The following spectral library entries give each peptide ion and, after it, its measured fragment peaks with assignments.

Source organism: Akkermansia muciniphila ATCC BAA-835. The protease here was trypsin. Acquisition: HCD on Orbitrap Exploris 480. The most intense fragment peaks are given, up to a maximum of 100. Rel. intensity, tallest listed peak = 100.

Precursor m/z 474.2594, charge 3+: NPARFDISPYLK
104.053,5;
120.081,18 <imm. F>;
129.102,43 <y1-H2O>;
130.086,17 <y1-NH3>;
136.076,37 <imm. Y>;
143.118,7;
147.059,13;
147.113,32 <y1>;
158.096,4;
166.087,5;
173.128,16;
175.054,6;
175.119,10;
183.149,10;
184.107,4 <a2>;
185.165,4;
193.097,32;
200.103,5;
201.124,9;
233.129,7;
260.196,21 <y2>;
260.660,19 <y4++>;
261.124,10;
275.210,6;
294.151,16;
299.144,5;
304.176,9 <y5++>;
323.173,4;
334.144,12;
348.155,5 <int(SPY)>;
374.210,7 <int(PYL)>;
385.204,6;
394.211,5;
399.200,5 <b7-NH3++>;
400.907,6;
413.199,6 <int(DISP)>;
423.259,11 <y3>;
425.198,7;
433.568,5;
433.909,8;
434.199,9;
436.244,30 <y11+++>;
442.735,10;
462.906,62;
480.768,5;
489.281,18;
490.244,4 <int(ARFD)>;
495.287,4;
520.313,72 <y4>;
524.798,100;
552.329,11;
561.797,5;
564.263,7;
569.816,6 <y9++>;
570.330,4;
574.333,46;
574.823,4;
587.297,12 <int(PARFD)>;
597.280,21;
600.853,22;
604.343,4;
605.334,26 <y10++>;
606.309,7;
607.346,40 <y5>;
610.325,6;
615.854,4;
618.337,9;
623.326,4;
624.323,5;
624.856,60;
625.268,25;
642.293,13;
650.365,10;
653.863,24 <y11++>;
676.362,29;
684.314,8 <b6-NH3>;
690.357,4;
692.894,8;
700.376,6 <int(PARFDI)>;
701.344,8 <b6>;
702.357,4;
704.368,4;
710.361,17;
714.348,7;
719.381,5;
720.432,8 <y6>;
738.370,34;
755.385,7;
769.410,5;
787.407,11;
797.398,5 <b7-NH3>;
827.435,4;
832.470,5;
851.455,6;
867.399,9;
926.497,5;
950.482,4;
1047.526,10;
1127.517,5;
1160.609,5
Confidence: secure, 99%

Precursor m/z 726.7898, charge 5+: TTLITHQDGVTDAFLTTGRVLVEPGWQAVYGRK
101.071,12 <imm. Q>;
102.055,10 <imm. E>;
110.071,10 <imm. H>;
120.081,35 <imm. F>;
129.102,16 <y1-H2O>;
130.066,9;
130.086,48 <y1-NH3>;
157.097,22 <int(GV)>;
159.092,48 <imm. W>;
175.107,59 <y4+++>;
185.092,18 <b2-H2O>;
200.139,9;
201.105,22;
203.103,59 <b2>;
217.082,17 <int(TD)>;
228.135,44;
288.119,13 <int(TDA)>;
298.176,29 <b3-H2O>;
316.189,8 <b3>;
341.162,10 <int(PGW)>;
347.205,9 <y6++>;
360.235,12 <y3>;
402.724,9 <y7-NH3++>;
411.238,11 <y7++>;
469.215,15;
504.276,11 <y8++>;
519.782,9;
523.300,37 <y4>;
546.308,18;
546.811,22;
572.799,8 <y10-NH3++>;
581.313,100 <y10++>;
594.632,14;
612.830,18;
622.368,37 <y5>;
637.329,9 <y11-NH3++>;
641.817,9 <b12++>;
646.331,9;
673.039,23 <y18+++>;
677.337,8 <b13++>;
693.404,82 <y6>;
695.388,16;
696.391,18;
710.734,26 <y19+++>;
714.578,10;
759.754,26 <y20+++>;
776.156,12;
776.409,9;
783.442,16 <y21+++>;
801.167,11;
801.420,20;
801.658,17;
821.464,56 <y7>;
821.767,18 <y22+++>;
822.112,24;
822.456,31;
829.442,11;
829.690,23;
829.941,18;
853.462,11;
855.465,26 <y23+++>;
857.713,30;
857.962,51;
858.212,58;
864.464,8;
881.473,12;
882.472,15;
883.464,20;
891.439,12;
907.474,10;
918.916,14;
958.523,13 <y17++>;
967.484,29 <b9>;
969.571,11;
975.461,30;
988.499,15;
1009.054,30 <y18++>;
1021.024,11;
1021.512,11;
1064.559,11 <y9>;
1065.594,28 <y19++>;
1066.565,30 <b10>;
1068.544,9;
1069.589,14;
1077.566,12;
1078.550,8;
1090.597,9;
1091.609,29;
1092.610,37;
1093.613,43;
1116.655,10;
1134.114,27;
1139.152,11;
1139.638,11;
1151.571,9;
1161.617,29 <y10>;
1175.630,8;
1211.147,12;
1304.687,8;
1403.766,8
Confidence: secure, 99%